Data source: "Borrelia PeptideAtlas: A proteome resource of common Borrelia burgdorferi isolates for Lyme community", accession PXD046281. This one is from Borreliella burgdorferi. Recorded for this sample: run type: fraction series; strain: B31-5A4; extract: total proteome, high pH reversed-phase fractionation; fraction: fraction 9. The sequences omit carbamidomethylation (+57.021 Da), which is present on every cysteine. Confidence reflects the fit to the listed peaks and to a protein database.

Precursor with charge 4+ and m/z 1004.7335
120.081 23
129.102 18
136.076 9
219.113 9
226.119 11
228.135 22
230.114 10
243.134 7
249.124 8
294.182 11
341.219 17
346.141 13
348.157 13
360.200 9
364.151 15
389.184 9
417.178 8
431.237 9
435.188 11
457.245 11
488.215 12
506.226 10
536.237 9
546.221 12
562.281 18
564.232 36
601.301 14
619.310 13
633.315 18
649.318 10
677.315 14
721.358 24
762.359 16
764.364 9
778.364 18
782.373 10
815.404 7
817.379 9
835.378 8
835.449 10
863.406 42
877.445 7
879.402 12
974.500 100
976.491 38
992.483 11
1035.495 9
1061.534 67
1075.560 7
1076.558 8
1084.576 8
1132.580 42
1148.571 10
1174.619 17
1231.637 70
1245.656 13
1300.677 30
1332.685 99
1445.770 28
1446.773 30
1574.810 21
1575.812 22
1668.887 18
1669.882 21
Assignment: none found
Observed mass: 4014.905 Da